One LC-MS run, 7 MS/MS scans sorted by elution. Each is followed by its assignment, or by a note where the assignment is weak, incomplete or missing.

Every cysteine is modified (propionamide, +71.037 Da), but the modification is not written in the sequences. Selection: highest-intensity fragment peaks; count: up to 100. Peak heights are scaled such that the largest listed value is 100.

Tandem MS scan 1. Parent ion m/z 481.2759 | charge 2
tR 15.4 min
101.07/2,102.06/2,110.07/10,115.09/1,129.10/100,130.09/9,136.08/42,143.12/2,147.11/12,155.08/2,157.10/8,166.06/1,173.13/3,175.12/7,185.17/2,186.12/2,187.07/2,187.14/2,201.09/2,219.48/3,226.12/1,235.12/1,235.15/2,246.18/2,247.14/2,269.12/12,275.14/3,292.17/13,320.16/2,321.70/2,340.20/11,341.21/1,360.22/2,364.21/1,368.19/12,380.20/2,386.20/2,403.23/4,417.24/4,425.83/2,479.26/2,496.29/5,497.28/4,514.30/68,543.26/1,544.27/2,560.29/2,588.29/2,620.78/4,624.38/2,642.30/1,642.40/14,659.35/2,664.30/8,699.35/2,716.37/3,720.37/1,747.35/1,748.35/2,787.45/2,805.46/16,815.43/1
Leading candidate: GVYKPGNVK
Match probability: 0.99
Formula: C44H72N12O12
Monoisotopic mass: 960.5393 Da
Error: -2.1 ppm
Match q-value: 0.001
Peptide ends: one end was not made by the enzyme
Order not fixed by the main ion series: G1-V2
Identified fragments:
- 129.10: a2
- 130.09: y1-NH3
- 136.08: imm Y
- 147.11: y1
- 155.08: internal PG
- 157.10: b2
- 246.18: y2
- 269.12: internal PGN
- 292.17: a3
- 320.16: b3
- 321.70: y6^2
- 360.22: y3
- 368.19: internal PGNV
- 403.23: y7^2
- 417.24: y4
- 514.30: y5
- 642.40: y6
- 699.35: b7-NH3
- 716.37: b7
- 787.45: a8
- 805.46: y7
- 815.43: b8

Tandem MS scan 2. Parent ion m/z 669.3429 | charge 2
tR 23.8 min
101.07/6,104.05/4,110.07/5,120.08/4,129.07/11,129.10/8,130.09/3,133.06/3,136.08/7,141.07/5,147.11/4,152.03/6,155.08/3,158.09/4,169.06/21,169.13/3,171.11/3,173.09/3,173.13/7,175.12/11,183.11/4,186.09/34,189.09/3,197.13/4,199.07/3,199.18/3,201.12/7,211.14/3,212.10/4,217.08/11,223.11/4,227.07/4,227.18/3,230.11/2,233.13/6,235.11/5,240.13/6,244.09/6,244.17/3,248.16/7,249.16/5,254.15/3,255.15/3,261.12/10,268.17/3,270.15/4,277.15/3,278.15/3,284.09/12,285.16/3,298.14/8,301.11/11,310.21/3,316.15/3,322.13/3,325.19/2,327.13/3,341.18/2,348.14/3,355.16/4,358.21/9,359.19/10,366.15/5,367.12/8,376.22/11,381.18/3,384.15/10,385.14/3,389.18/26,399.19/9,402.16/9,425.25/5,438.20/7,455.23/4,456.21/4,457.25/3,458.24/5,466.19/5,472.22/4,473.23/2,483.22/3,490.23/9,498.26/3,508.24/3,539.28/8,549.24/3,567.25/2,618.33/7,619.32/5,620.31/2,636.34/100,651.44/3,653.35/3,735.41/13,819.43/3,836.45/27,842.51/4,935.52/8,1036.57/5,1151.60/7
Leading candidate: GQDTVTVPYQTK picked at isotope +1
Match probability: 0.99
Formula: C58H93N15O21
Monoisotopic mass: 1335.6670 Da
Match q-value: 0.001
Order not fixed by the main ion series: G1-Q2
Identified fragments:
- 101.07: imm Q
- 129.10: y1-H2O
- 130.09: y1-NH3
- 136.08: imm Y
- 147.11: y1
- 158.09: a2
- 169.06: b2-NH3
- 169.13: internal VP-CO
- 173.13: internal TV-CO
- 183.11: internal TV-H2O
- 186.09: b2
- 189.09: internal DT-CO
- 197.13: internal VP
- 199.07: internal DT-H2O
- 201.12: internal TV
- 212.10: internal QT-H2O
- 217.08: internal DT
- 230.11: internal QT
- 233.13: internal PY-CO
- 244.09: internal QD
- 248.16: y2
- 261.12: internal PY
- 284.09: b3-NH3
- 298.14: internal DTV-H2O
- 301.11: b3
- 316.15: internal DTV
- 358.21: y3-H2O
- 359.19: y3-NH3
- 376.22: y3
- 384.15: b4-H2O
- 385.14: b4-NH3
- 389.18: internal PYQ
- 402.16: b4
- 483.22: b5-H2O
- 490.23: internal PYQT
- 539.28: y4
- 618.33: y5-H2O
- 636.34: y5
- 735.41: y6
- 819.43: y7-NH3
- 836.45: y7
- 935.52: y8
- 1036.57: y9
- 1151.60: y10

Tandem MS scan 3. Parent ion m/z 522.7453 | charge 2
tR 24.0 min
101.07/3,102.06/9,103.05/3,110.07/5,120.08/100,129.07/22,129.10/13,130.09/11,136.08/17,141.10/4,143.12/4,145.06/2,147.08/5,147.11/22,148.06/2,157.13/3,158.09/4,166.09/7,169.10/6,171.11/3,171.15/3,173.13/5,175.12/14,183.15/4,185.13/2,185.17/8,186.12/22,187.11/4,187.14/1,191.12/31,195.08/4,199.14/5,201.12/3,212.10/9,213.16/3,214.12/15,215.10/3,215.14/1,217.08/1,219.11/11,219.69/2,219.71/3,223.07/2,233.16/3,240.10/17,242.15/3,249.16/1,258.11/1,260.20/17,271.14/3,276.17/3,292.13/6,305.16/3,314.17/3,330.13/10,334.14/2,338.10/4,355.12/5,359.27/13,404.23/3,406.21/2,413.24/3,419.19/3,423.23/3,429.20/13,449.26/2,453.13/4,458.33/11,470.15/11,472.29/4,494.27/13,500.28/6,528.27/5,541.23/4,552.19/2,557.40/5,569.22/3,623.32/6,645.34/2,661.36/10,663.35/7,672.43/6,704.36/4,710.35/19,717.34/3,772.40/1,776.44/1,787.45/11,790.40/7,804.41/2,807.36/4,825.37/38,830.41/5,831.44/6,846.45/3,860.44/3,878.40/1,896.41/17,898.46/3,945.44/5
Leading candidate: FADSEATFR picked at isotope +1
Match probability: 0.95
Formula: C46H66N12O16
Monoisotopic mass: 1042.4720 Da
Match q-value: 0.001
Order not fixed by the main ion series: T7-F8
Identified fragments:
- 102.06: imm E
- 120.08: imm F
- 158.09: y1-NH3
- 175.12: y1
- 191.12: a2
- 219.11: b2
- 305.16: y2-NH3
- 334.14: b3
- 406.21: y3-NH3
- 423.23: y3
- 494.27: y4
- 623.32: y5
- 710.35: y6
- 807.36: y7-H2O
- 825.37: y7
- 878.40: y8-H2O
- 896.41: y8

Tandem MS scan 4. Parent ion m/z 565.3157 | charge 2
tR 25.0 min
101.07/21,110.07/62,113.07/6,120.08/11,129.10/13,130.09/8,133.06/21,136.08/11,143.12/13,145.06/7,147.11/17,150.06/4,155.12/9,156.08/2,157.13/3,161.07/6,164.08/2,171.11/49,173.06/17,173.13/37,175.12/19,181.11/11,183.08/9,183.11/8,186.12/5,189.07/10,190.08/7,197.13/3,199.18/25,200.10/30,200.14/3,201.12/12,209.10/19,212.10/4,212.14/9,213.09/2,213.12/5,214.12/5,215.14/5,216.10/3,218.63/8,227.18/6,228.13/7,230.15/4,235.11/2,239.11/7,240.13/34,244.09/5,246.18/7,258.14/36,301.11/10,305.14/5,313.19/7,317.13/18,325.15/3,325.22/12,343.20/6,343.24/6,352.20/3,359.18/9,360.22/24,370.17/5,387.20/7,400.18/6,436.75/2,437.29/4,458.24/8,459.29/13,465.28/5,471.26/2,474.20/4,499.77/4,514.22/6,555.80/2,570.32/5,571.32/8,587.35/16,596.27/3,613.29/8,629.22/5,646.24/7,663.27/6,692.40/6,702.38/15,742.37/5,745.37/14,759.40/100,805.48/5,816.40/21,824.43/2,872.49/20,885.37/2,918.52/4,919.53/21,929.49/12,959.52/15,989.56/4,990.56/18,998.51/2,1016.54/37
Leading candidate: LGSLGDQVNVK
Match probability: 0.99
Formula: C48H84N14O17
Monoisotopic mass: 1128.6139 Da
Error: +2.6 ppm
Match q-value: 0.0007
Peptide ends: one end was not made by the enzyme
Order not fixed by the main ion series: none
Identified fragments:
- 101.07: imm Q
- 129.10: y1-H2O
- 130.09: y1-NH3
- 143.12: a2
- 147.11: y1
- 171.11: b2
- 230.15: a3
- 240.13: b3-H2O
- 246.18: y2
- 258.14: b3
- 301.11: internal GDQ
- 313.19: internal VNV
- 343.20: y3-NH3
- 360.22: y3
- 400.18: internal GDQV
- 436.75: y8^2
- 459.29: y4
- 471.26: y9-H2O^2
- 499.77: y10-H2O^2
- 570.32: y5-NH3
- 587.35: y5
- 702.38: y6
- 742.37: y7-NH3
- 759.40: y7
- 872.49: y8
- 959.52: y9
- 1016.54: y10

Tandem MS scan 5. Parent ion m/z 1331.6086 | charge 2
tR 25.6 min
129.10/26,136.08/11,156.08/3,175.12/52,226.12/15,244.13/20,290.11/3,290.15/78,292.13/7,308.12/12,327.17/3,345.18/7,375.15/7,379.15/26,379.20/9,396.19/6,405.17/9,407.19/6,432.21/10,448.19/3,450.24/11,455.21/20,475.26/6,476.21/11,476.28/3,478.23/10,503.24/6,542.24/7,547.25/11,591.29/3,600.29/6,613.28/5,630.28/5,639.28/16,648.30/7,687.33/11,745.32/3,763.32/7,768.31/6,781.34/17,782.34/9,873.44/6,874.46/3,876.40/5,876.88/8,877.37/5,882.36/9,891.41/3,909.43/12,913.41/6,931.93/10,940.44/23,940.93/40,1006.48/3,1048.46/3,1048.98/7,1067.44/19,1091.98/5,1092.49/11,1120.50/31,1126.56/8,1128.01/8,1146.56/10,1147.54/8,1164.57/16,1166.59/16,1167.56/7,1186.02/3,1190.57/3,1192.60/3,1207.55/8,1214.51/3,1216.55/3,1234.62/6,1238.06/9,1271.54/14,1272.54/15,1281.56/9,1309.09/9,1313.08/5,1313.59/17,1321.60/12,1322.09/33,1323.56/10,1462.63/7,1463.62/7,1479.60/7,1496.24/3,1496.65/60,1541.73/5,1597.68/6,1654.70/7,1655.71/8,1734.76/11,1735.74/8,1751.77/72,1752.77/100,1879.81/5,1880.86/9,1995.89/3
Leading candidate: VSGYASTDKPGTPQGFGQNEYADDR picked at isotope +2
Match probability: 0.99
Formula: C113H166N32O43
Monoisotopic mass: 2659.1787 Da
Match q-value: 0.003
Order not fixed by the main ion series: V1-G3, T7-D8, P13-Q14, G17-Q18
Identified fragments:
- 136.08: imm Y
- 175.12: y1
- 226.12: b3-H2O
- 244.13: b3
- 290.15: y2
- 292.13: internal GYA
- 308.12: internal SGY
- 327.17: internal TPQ
- 345.18: internal TDK
- 375.15: internal ASTD
- 379.20: a4
- 405.17: y3
- 407.19: b4
- 432.21: internal STDK
- 450.24: a5
- 476.21: y4
- 478.23: b5
- 547.25: b6-H2O
- 639.28: y5
- 648.30: b7-H2O
- 763.32: b8-H2O
- 768.31: y6
- 781.34: b8
- 876.40: y16^2
- 882.36: y7
- 891.41: b9-H2O
- 909.43: b9
- 931.93: y17-NH3^2
- 940.44: y17^2
- 940.93: y17^2+i
- 1006.48: b10
- 1048.46: y19^2
- 1067.44: y9
- 1091.98: y20^2
- 1146.56: b12-H2O
- 1147.54: b12-NH3
- 1164.57: b12
- 1186.02: b23^2
- 1214.51: y10
- 1271.54: y11
- 1272.54: y24-NH3^2
- 1321.60: precursor-H2O^2
- 1322.09: precursor-NH3^2
- 1479.60: y13-NH3
- 1496.65: y13
- 1597.68: y14
- 1654.70: y15
- 1655.71: y15+i
- 1734.76: y16-NH3
- 1751.77: y16
- 1752.77: y16+i

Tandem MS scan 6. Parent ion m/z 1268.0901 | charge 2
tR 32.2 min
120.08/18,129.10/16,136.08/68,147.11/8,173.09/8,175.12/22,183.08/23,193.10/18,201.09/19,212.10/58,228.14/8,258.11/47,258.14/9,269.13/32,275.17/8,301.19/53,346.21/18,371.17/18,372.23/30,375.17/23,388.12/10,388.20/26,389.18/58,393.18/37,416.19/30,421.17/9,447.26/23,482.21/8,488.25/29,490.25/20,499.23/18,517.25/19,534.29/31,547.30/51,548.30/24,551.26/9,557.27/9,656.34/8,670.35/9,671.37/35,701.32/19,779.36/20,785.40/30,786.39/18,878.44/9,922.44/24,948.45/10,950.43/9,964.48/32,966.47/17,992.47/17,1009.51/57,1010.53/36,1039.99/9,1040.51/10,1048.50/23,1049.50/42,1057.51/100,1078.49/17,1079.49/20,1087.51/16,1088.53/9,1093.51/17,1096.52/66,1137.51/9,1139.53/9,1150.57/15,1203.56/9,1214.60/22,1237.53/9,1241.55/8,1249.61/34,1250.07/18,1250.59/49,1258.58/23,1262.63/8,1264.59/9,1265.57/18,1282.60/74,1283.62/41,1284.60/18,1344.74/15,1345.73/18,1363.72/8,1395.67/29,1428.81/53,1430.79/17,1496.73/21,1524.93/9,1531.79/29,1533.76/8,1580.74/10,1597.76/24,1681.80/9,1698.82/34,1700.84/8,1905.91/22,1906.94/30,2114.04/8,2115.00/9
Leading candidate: EAGYPNGFTTTLWSSHNHSTAQK picked at isotope +1
Match probability: 0.80
Other contenders: EAGYPN[Deamidated]GFTTTLWSSHNHSTAQK 0.15
Identified fragments, assuming the first:
- 120.08: imm F
- 129.10: y1-H2O
- 136.08: imm Y
- 147.11: y1
- 173.09: a2
- 183.08: b2-H2O
- 201.09: b2
- 258.11: b3
- 269.13: internal PNG
- 275.17: y2
- 346.21: y3
- 375.17: internal YPN
- 389.18: internal AGYP
- 393.18: a4
- 416.19: internal PNGF
- 421.17: b4
- 447.26: y4
- 488.25: internal TLWS
- 517.25: internal PNGFT
- 534.29: y5
- 785.40: y7
- 922.44: y8
- 992.47: y9-NH3
- 1048.50: y19-H2O^2
- 1057.51: y19^2
- 1079.49: y10-NH3
- 1096.52: y10
- 1258.58: precursor-H2O^2
- 1264.59: y11-H2O
- 1265.57: y11-NH3
- 1282.60: y11
- 1395.67: y12
- 1496.73: y13
- 1580.74: y14-NH3
- 1681.80: y15-NH3
- 1698.82: y15

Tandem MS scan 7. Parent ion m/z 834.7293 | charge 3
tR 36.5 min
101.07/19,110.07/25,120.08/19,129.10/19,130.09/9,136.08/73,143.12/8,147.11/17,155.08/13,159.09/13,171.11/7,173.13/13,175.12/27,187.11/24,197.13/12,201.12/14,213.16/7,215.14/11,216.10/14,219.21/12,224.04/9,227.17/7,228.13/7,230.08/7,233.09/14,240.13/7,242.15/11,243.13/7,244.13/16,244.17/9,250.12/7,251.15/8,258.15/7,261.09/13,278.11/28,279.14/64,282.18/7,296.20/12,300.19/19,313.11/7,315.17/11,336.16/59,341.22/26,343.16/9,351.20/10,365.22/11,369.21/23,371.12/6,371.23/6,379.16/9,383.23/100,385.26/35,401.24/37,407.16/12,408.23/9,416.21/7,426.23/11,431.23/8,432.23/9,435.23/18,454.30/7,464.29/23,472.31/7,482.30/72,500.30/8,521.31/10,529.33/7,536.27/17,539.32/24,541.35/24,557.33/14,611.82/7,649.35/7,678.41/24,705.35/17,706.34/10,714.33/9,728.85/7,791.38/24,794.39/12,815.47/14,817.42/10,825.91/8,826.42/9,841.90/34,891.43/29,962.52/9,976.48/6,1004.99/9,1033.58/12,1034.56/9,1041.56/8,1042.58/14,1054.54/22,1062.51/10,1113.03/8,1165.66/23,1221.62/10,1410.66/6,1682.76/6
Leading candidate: YNTN[Deamidated]GGIVTGDGMGMAFHHGVPLR
Match probability: 0.90
Formula: C108H164N32O33S2
Monoisotopic mass: 2501.1580 Da
Error: +3.2 ppm
Order not fixed by the main ion series: Y1-N2, G6-I7, G10-D11, G12-M13, G14-M15, G20-V21, P22-L23
Identified fragments:
- 110.07: imm H
- 120.08: imm F
- 136.08: imm Y
- 175.12: y1
- 228.13: internal GGI
- 230.08: internal N[Deamidated]GG
- 240.13: internal VTG-H2O
- 250.12: a2
- 258.15: internal VTG
- 261.09: b2-NH3
- 278.11: b2
- 343.16: internal N[Deamidated]GGI
- 371.23: internal GIVT
- 379.16: b3
- 385.26: y3
- 541.35: y5
- 678.41: y6
- 705.35: y13^2
- 791.38: y15^2
- 815.47: y7
- 841.90: y16^2
- 891.43: y17^2
- 962.52: y8
- 976.48: y19^2
- 1004.99: y20^2
- 1033.58: y9
- 1062.51: y21^2
- 1113.03: y22^2
- 1221.62: y11
- 1682.76: y16

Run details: Proteolysis: trypsin. Data acquired on Q Exactive.